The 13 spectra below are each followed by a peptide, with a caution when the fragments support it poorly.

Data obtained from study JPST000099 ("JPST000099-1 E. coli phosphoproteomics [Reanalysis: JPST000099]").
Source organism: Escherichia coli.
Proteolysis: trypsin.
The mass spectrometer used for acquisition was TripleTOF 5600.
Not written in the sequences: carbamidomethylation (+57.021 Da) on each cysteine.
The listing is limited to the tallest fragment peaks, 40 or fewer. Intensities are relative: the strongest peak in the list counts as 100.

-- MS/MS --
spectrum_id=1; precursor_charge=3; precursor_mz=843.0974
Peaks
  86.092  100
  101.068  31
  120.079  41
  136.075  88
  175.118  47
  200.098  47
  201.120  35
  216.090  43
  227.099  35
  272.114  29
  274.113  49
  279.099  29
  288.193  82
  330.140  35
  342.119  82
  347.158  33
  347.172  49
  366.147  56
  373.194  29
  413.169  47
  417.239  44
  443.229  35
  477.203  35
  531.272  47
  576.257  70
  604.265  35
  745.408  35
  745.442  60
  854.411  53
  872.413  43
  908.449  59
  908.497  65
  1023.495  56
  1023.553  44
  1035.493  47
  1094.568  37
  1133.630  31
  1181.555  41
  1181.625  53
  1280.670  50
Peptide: QAFIAPEDYVIVSADYSQIELR, probability 90%
Mods: none; Source protein: DNA polymerase I (polA, P00582); Measured neutral mass: 2526.270 Da
Peak assignments:
120.079: immonium F
136.075: immonium Y
175.118: y1
330.140: b3-NH3
347.172: b3
413.169: internal APED
417.239: y3
443.229: b4-NH3
604.265: internal PEDYV
745.408: y6
854.411: b8-H2O
872.413: b8
908.497: y7
1023.495: y8
1035.493: b9
1094.568: y9
1280.670: y11

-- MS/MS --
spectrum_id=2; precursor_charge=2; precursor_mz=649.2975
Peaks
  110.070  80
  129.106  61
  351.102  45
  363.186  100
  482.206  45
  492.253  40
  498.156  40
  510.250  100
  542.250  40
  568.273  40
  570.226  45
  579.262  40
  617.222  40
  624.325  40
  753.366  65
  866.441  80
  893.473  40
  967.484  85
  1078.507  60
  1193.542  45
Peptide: NSETLENFSEK, probability 90%
Mods: none; Source protein: Oligopeptide transport system permease protein OppC (oppC, P0AFH7); Measured neutral mass: 1296.580 Da
Peak assignments:
363.186: y3
492.253: y4-H2O
510.250: y4
866.441: y7
967.484: y8
1078.507: y9-H2O

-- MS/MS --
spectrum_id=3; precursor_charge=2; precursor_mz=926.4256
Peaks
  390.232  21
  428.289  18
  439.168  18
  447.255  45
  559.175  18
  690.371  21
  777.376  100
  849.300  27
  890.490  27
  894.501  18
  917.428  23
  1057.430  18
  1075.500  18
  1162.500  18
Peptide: LLM[Oxidation]QGMSVTEIS[Phospho]QYR, probability 20% or LLM[Oxidation]QGMSVTEISQY[Phospho]R, probability 15% or LLM[Oxidation]QGMSVT[Phospho]EISQYR, probability 10% or LLMQGM[Oxidation]SVT[Phospho]EISQYR, probability 10%
Localization is not certain.
Measured neutral mass: 1850.837 Da
Peak assignments (best match):
777.376: b7
917.428: precursor-H2O++
1075.500: y8
1162.500: y9

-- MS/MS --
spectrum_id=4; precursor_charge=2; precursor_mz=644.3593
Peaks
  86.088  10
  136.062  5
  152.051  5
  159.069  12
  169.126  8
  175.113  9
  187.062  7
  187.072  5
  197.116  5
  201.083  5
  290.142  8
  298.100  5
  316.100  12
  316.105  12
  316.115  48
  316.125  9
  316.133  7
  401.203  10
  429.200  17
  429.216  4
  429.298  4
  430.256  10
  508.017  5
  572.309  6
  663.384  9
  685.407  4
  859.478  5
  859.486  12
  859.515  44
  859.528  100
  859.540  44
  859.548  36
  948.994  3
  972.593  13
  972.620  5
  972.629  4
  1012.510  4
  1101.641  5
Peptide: DAEIPVFLLDR, probability 99%
Mods: none; Source protein: Galactofuranose-binding protein YtfQ (ytfQ, P39325); Measured neutral mass: 1286.704 Da
Peak assignments:
187.072: b2
290.142: y2
298.100: b3-H2O
316.115: b3
401.203: a4
429.200: b4
430.256: y7++
663.384: y5
859.515: y7
972.593: y8
1101.641: y9

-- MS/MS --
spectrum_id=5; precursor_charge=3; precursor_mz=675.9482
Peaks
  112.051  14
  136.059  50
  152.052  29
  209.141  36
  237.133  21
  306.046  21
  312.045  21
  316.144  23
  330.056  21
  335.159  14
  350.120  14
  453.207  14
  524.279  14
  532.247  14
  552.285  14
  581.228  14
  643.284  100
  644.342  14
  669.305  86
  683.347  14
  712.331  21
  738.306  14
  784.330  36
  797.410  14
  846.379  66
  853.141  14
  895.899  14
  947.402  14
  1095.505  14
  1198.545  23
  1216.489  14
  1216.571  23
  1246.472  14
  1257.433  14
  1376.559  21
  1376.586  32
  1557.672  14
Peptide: HVDTVCIS[Phospho]SYDHDNQR, probability 60% or HVDTVCISS[Phospho]YDHDNQR, probability 35%
Localization is not certain.
Source protein: Xanthine-guanine phosphoribosyltransferase (gpt, P0A9M6); Measured neutral mass: 2024.823 Da
Peak assignments (best match):
209.141: a2
237.133: b2
335.159: y5++
453.207: b4
524.279: a5
532.247: y4
552.285: b5
643.284: precursor-H3PO4+++
669.305: y5
738.306: y12-H3PO4++
784.330: y6
895.899: y15-H3PO4++
947.402: y7
1376.559: y11-H3PO4

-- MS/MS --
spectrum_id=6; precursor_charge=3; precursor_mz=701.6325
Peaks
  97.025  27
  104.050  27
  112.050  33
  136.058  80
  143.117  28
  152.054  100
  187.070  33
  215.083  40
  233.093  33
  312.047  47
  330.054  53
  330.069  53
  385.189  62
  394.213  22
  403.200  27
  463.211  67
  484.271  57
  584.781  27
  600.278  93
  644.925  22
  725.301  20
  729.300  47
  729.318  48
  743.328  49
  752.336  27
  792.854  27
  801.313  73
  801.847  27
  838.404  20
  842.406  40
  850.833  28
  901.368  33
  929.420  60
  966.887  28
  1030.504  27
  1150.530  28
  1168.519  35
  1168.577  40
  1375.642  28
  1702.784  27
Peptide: GLMTVGEMS[Phospho]STSLEHCQR, probability 60% or GLMTVGEMSS[Phospho]TSLEHCQR, probability 30%
Localization is not certain.
Source protein: Trehalose-6-phosphate hydrolase (treC, P28904); Measured neutral mass: 2101.876 Da
Peak assignments (best match):
104.050: immonium M
143.117: a2
385.189: b4-H2O
403.200: b4
463.211: y3
600.278: y4
644.925: y16+++
729.318: y5
801.313: y13++
801.847: y14-H3PO4++
842.406: y6
850.833: y14++
901.368: y15++
929.420: y7
966.887: y16++

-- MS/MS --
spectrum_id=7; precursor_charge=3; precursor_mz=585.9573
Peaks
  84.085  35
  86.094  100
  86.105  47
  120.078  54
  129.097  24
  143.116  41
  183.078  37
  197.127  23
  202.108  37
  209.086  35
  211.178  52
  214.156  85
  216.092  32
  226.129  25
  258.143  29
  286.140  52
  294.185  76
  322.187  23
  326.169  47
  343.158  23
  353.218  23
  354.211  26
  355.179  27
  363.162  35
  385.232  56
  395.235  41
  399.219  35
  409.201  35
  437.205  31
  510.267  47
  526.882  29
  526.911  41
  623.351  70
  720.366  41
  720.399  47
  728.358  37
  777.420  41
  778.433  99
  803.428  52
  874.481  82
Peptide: LGIDGISQAT[Phospho]PLDTFK, probability 90%
Mods: phosphorylation on T10; Source protein: Ion-translocating oxidoreductase complex subunit D (rsxD, P58325); Measured neutral mass: 1754.850 Da
Peak assignments:
143.116: a2
286.140: internal GID
294.185: y2
395.235: y3
510.267: y4
623.351: y5
720.399: y6
803.428: y7-H3PO4
874.481: y8-H3PO4

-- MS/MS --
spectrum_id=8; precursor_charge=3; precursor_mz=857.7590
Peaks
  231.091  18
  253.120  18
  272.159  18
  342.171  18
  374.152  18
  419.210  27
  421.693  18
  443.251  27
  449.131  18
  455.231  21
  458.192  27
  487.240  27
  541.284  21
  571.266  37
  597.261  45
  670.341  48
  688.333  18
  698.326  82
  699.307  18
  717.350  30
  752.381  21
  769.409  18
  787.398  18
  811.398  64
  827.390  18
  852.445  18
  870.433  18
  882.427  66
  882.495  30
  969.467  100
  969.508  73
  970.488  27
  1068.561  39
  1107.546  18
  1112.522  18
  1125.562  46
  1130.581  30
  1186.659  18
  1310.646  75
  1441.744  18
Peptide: EMGTGLVVTELMGQGVSAITGDYSR, probability 90%
Mods: none; Source protein: Metalloprotease PmbA (pmbA, P0AFK1); Measured neutral mass: 2570.255 Da
Peak assignments:
272.159: internal TGL
374.152: internal MGQG
443.251: internal VTEL
571.266: b6-H2O
597.261: y5
688.333: b7
787.398: b8
811.398: y7
870.433: b9-H2O
882.427: y8
969.467: y9
1107.546: y11-H2O
1125.562: y11
1130.581: b11
1310.646: y13

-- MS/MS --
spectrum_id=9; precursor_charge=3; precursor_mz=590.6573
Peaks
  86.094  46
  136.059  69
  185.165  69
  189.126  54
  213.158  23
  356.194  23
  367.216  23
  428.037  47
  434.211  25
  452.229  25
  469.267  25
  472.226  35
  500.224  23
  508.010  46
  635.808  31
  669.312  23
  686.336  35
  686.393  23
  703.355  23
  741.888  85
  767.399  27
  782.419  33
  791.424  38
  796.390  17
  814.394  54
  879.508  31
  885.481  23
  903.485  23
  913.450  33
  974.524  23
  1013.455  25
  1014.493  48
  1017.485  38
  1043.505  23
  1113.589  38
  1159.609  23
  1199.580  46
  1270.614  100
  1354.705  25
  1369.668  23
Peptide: IVAGQTVSFAGHSVQVVA, probability 90%
Mods: none; Source protein: Putative RNA-binding protein YbcJ (ybcJ, P0AAS7); Measured neutral mass: 1768.950 Da
Peak assignments:
86.094: immonium L/I
185.165: a2
189.126: y2
213.158: b2
741.888: b15++
782.419: b16-H2O++
791.424: b16++
885.481: b9-H2O
903.485: b9
974.524: b10
1354.705: b14

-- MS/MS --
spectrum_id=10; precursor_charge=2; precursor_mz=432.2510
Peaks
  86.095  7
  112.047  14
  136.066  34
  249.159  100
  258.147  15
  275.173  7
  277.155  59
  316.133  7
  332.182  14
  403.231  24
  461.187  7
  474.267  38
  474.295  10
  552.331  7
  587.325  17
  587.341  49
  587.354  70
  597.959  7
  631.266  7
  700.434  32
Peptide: YLIAAGQK, probability 99%
Mods: none; Source protein: 6-phosphogluconolactonase (pgl, Q8X926); Measured neutral mass: 862.487 Da
Peak assignments:
86.095: immonium L/I
249.159: a2
258.147: y2-NH3
275.173: y2
277.155: b2
403.231: y4
474.267: y5
587.354: y6
700.434: y7

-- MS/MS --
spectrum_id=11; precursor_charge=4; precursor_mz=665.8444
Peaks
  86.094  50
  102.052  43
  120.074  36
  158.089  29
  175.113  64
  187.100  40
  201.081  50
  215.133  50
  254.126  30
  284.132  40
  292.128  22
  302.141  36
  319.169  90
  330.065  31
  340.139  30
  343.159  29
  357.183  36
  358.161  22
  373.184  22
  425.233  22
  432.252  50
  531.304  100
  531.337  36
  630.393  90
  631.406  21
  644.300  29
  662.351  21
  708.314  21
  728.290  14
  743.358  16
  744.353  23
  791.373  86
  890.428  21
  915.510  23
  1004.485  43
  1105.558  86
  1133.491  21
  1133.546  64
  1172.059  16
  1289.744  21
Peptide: FGSVRDEVNELAEELGADVVVIGSR, probability 90%
Mods: none; Source protein: Universal stress protein G (uspG, Q8XBT3); Measured neutral mass: 2659.348 Da
Peak assignments:
86.094: immonium L/I
158.089: y1-NH3
292.128: b3
302.141: y3-NH3
319.169: y3
343.159: internal EVN
373.184: b4-H2O
432.252: y4
630.393: y6
644.300: b6-H2O
791.373: b7
890.428: b8
915.510: y9
1004.485: b9

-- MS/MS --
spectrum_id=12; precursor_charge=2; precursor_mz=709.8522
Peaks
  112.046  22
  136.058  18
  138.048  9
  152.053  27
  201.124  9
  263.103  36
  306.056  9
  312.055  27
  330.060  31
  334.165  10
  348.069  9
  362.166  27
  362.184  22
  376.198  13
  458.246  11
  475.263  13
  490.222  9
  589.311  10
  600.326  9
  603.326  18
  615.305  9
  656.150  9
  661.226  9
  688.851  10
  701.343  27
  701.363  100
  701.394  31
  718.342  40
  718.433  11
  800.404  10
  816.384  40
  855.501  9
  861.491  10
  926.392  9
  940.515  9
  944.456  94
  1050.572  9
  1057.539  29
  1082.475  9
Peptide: FDVLQDPEVNSR, probability 99%
Mods: none; Source protein: (4S)-4-hydroxy-5-phosphonooxypentane-2,3-dione isomerase (lsrG, P64462); Measured neutral mass: 1417.690 Da
Peak assignments:
263.103: b2
362.166: b3
376.198: y3
458.246: y4-NH3
475.263: b4
603.326: b5
701.343: precursor-NH3++
701.363: y6
718.342: b6
816.384: y7
944.456: y8
1057.539: y9

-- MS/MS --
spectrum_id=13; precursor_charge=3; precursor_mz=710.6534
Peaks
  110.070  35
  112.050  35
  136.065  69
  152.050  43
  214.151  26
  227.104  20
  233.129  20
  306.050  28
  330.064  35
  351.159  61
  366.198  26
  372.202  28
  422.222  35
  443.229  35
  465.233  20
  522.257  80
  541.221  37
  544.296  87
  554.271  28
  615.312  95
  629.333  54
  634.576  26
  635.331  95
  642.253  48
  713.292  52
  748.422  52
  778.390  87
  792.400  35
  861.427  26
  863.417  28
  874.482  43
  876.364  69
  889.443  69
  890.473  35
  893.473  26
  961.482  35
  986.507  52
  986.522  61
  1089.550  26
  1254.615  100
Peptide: AANHQIIGSSQM[Oxidation]YATAQS[Phospho]R, probability 90%
Mods: oxidation on M12 and phosphorylation on S18; Source protein: UPF0339 protein YegP (yegP, Q8X7I0); Measured neutral mass: 2128.938 Da
Peak assignments:
110.070: immonium H
366.198: b7-NH3++
372.202: y3-H3PO4
443.229: y4-H3PO4
541.221: y4
544.296: y5-H3PO4
554.271: b11++
615.312: y6-H3PO4
635.331: b6
642.253: y5
713.292: y6
748.422: b7
778.390: y7-H3PO4
876.364: y7
961.482: b10-H2O
1089.550: b11-H2O
1254.615: b12